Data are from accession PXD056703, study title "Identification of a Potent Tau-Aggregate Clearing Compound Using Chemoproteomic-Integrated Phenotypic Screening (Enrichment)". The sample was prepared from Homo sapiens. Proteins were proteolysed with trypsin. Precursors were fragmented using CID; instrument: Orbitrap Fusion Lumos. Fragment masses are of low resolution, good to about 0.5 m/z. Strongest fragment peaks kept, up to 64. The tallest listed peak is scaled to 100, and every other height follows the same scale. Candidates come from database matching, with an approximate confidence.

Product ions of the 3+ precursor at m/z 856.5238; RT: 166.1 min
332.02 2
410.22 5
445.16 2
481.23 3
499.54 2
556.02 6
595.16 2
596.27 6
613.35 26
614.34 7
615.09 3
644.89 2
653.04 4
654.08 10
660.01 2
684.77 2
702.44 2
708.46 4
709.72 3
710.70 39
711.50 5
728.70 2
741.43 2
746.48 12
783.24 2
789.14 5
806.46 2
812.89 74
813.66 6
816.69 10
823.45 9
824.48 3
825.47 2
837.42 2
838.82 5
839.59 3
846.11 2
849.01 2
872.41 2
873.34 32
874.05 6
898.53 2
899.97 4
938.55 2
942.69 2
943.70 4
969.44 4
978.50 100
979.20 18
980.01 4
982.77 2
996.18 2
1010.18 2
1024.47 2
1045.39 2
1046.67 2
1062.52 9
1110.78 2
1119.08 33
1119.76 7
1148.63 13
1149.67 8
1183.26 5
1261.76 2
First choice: (tmt)-K(tmt)VPDVLPVLPDLPLPAIQAN, almost certain
Modified residues: a TMT 6/10/11-plex tag on the N-terminus and a TMT 6/10/11-plex tag on K1 | Calculated monoisotopic mass: 2566.5504 Da | Mass error: -0.3 ppm | Intensity explained: 59% | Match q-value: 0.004 | Organism: Homo sapiens | Termini: one end was not made by the enzyme | Order not shown by the fragments: K1-D4, V5-L6, P7-V8, P10-D11, P13-L14, P15-A16, Q18-N20
Labelled peaks: 556.02 is b6²⁺ | 596.27 is y6-NH3 | 613.35 is y6 | 614.34 is y6 13C | 654.08 is b8²⁺ | 708.46 is y7-H2O | 710.70 is b9²⁺ | 816.69 is b11²⁺ | 823.45 is y8 | 824.48 is y8 13C | 873.34 is b12²⁺ | 898.53 is b4 | 978.50 is b14²⁺ | 1062.52 is b16²⁺ | 1110.78 is b6 | 1119.08 is b17²⁺ | 1148.63 is y11 | 1149.67 is y11 13C | 1261.76 is y12